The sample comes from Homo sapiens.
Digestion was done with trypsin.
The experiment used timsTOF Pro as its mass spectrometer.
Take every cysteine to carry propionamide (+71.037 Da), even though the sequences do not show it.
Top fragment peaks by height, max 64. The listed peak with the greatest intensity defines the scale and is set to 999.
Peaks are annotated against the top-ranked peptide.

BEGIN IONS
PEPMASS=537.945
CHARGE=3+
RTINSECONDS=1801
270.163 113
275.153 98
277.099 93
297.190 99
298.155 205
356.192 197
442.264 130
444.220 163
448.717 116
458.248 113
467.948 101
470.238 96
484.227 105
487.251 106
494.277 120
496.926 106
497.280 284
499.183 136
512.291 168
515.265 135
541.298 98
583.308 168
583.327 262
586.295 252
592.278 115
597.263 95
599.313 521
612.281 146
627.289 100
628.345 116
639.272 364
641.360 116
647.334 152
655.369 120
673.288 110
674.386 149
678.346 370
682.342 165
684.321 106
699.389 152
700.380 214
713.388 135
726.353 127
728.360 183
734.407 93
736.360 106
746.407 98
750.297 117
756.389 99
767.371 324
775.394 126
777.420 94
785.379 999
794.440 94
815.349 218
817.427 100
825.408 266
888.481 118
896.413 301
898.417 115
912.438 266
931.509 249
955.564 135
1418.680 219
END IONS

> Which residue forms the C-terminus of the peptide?
Lysine [K].

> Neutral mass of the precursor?
1610.813 Da, obtained as 3 × (m/z − 1.00728).

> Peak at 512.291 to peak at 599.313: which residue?
The gap comes to 87.022. The residue that fits is serine (S), residue mass 87.032.

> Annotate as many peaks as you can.
y4 at 512.291; y5 at 599.313; y6 at 728.360; y7 at 785.379; b3 at 444.220; b5 at 628.345; b6 at 699.389; y4-H2O at 494.277; y7-H2O at 767.371; y8-NH3 at 896.413; y8-NH3 2+ at 448.717; y9-NH3 2+ at 484.227; b2-NH3 at 298.155; internal KELA at 442.264

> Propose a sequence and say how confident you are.
WKELAAQGESDLHK, firm, 99%

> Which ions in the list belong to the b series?
b3, b5 and b6.

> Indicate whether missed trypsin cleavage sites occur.
Uncut after K2; total 1.

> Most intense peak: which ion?
The peak at m/z 785.379 is assigned to y7, which represents the last 7 residues (GESDLHK), charge 1+.